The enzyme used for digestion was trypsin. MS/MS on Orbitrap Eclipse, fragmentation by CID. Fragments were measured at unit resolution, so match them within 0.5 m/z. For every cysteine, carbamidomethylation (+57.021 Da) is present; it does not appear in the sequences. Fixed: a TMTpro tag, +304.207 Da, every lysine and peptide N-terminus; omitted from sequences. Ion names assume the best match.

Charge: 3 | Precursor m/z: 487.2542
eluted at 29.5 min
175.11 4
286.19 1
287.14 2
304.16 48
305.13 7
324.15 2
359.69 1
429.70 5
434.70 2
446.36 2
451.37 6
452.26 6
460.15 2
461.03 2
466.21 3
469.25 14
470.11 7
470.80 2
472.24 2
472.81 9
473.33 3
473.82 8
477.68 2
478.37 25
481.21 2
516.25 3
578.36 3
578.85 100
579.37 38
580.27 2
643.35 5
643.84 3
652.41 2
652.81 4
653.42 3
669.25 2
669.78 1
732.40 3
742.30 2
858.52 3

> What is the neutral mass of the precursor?
The neutral mass is 1458.741 Da, from (m/z − 1.00728) × 3.

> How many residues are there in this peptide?
10 residues in total.

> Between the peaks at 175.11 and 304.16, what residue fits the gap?
Gap: 129.05 | Match: glutamate (E) | Residue mass: 129.04

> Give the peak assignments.
175.11 (y1); 304.16 (y2); 516.25 (y4); 742.30 (y6); 324.15 (b3 2+); 472.81 (b6 2+); 578.85 (b8 2+); 643.35 (b9 2+)

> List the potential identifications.
RGEAPEPDER
Assignment confidence: very strong

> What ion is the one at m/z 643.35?
You are looking at b9 2+ at m/z 643.35, which corresponds to the first 9 residues (RGEAPEPDE), charge 2+.

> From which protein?
Aldehyde dehydrogenase (KY5_6966c, A0A291QKI1), residues 117 to 126.